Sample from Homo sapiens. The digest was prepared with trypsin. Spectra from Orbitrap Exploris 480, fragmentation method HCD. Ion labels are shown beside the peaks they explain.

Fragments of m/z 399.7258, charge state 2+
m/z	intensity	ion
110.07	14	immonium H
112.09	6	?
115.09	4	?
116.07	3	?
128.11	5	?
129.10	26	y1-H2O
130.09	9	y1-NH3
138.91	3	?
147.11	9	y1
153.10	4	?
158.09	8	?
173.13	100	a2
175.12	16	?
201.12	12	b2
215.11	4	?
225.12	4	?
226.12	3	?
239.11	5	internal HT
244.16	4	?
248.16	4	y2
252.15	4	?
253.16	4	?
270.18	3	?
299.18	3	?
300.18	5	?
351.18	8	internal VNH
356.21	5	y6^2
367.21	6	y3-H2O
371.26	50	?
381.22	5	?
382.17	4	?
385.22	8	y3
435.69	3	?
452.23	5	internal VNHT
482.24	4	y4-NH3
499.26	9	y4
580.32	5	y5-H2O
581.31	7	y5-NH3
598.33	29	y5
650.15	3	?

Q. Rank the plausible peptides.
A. SIVNHTK
How sure: very high, 99%

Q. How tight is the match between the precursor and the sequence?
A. m/z (calc) = 399.7271; error = -3.1 ppm.